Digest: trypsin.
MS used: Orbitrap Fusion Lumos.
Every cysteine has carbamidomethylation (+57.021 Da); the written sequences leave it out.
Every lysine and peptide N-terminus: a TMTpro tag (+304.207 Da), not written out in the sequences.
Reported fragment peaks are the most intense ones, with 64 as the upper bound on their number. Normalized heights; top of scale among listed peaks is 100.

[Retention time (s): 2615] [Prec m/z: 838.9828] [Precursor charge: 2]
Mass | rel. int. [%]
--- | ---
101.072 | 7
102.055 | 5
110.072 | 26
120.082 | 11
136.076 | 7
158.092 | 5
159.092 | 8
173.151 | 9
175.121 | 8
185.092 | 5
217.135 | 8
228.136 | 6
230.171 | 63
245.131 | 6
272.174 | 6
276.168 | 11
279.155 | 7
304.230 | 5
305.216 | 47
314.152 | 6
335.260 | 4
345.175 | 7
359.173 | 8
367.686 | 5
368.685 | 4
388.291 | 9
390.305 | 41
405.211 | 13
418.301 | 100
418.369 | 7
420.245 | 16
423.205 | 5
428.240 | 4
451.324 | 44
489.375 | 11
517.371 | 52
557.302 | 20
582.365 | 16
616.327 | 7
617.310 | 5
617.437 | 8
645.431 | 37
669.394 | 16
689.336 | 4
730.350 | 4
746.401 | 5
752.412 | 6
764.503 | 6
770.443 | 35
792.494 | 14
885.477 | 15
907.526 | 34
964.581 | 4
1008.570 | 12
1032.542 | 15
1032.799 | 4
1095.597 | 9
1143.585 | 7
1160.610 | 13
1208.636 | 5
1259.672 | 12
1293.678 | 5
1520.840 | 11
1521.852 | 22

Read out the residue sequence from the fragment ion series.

The precursor has m/z 838.9828 and charge 2+, which gives a neutral mass of 1675.951 Da.

y ions: C-terminus first, starting mass water plus a proton (19.018):
y1 451.324: +432.306 = K(+304.21)
y2 582.365: +131.041 = M
y3 669.394: +87.029 = S
y4 770.443: +101.049 = T
y5 885.477: +115.034 = D
y6 1032.542: +147.065 = F
y7 1160.610: +128.068 = Q
y8 1259.672: +99.062 = V
How far from the last y ion to MH+? 417.29 = L/I with the terminal +304.21

b series, read from the N-terminus, beginning at a proton (1.007):
b1 418.301: +417.294 = L/I with the terminal +304.21
b2 517.371: +99.070 = V
b3 645.431: +128.060 = Q
b4 792.494: +147.063 = F
b5 907.526: +115.032 = D
b6 1008.570: +101.044 = T
b7 1095.597: +87.027 = S
Delta (MH+ - H2O - last b): 563.35 = a gap (could be K(+304.21) + M, in either order)

LVQFDTSMK, calculated mass 1675.946 Da, is the peptide that was matched. The steps do not tell L from I, so the letters chosen there are not shown by the ladders.

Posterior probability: 99%
Assignments: 418.301 = b1, 517.371 = b2, 305.216 = cleaved tag, 451.324 = y1, 390.305 = a1, 645.431 = b3, 770.443 = y4, 907.526 = b5, 669.394 = y3, 582.365 = y2, 885.477 = y5, 1032.542 = y6, 792.494 = b4, 1160.610 = y7, 1008.570 = b6, 1259.672 = y8, 120.082 = immonium F, 489.375 = a2, 1095.597 = b7, 617.437 = a3, 101.072 = immonium Q, 1143.585 = y7-NH3, 228.136 = internal VQ, 764.503 = a4, 1208.636 = b8-H2O